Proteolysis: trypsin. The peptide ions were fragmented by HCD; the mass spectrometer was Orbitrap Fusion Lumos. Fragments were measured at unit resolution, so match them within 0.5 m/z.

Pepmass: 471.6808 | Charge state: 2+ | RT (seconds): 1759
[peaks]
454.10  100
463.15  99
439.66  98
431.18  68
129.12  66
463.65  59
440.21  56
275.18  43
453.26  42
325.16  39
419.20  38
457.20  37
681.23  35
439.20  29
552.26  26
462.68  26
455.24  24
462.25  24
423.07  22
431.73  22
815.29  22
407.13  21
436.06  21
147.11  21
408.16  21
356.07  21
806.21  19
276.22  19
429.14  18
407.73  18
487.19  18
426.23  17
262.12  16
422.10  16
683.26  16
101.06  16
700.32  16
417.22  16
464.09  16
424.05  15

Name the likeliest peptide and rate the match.
M(+15.99)NEEM(+15.99)EK, probability 99%

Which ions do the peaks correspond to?
129.12 is y1-H2O; 463.65 is parent-NH3++; 681.23 is y5; 552.26 is y4; 462.68 is parent-H2O++; 423.07 is y3; 147.11 is y1; 262.12 is b2

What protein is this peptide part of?
Coiled-coil domain-containing protein 9 (Ccdc9, Q8VC31), residues 165 to 171.

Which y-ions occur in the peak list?
y1, y3, y4 and y5.

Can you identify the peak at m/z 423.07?
m/z: 423.07 | Ion: y3 | Description: the last 3 residues (MEK), charge 1+

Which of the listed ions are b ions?
b2.